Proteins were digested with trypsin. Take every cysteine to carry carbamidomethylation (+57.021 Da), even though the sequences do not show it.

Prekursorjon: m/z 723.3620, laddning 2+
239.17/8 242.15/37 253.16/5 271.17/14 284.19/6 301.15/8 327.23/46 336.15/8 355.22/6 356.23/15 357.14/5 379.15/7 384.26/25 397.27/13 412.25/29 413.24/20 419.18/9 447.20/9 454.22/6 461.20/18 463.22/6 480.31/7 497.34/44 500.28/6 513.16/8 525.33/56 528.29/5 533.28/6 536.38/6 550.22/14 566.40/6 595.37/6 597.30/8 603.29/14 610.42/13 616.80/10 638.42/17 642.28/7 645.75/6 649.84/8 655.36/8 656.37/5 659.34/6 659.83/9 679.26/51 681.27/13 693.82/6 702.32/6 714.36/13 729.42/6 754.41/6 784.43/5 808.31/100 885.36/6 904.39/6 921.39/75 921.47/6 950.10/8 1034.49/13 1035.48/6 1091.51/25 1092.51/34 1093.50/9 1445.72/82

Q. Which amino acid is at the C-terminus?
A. Residue: glutamate (E).

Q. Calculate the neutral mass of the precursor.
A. The value is 1444.709 Da, the product of (m/z − 1.00728) and 2.

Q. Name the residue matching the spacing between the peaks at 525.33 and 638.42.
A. The two peaks differ by 113.09; this matches leucine or isoleucine (L/I), residue mass 113.08.

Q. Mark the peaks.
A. y3 +RDE = 419.18, y4 +M = 550.22, y5 +E = 679.26, y6 +E = 808.31, y7 +L = 921.39, y7++ = 461.20, y8 +L = 1034.49, y9 +G = 1091.51, y11++ +LL = 659.34, b3 +AGL = 242.15, b5 +LG = 412.25, b6 +L = 525.33, b7 +L = 638.42, b12++ = 649.84, a5 = 384.26, a6 = 497.34, a7 = 610.42, precursor-H2O++ = 714.36, precursor = 1445.72, internal LLGL = 397.27, internal GLLE = 413.24, y9 13C = 1092.51

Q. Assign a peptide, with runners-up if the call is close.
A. AGLLGLLEEMRDE
Posterior probability: 99%

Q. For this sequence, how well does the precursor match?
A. Error in ppm: -9.5 (calculated m/z 723.3689).

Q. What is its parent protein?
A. Myosin-6 (MYH6, P13533, Homo sapiens), residues 769 to 781; it is shared, with other genes numbering 4.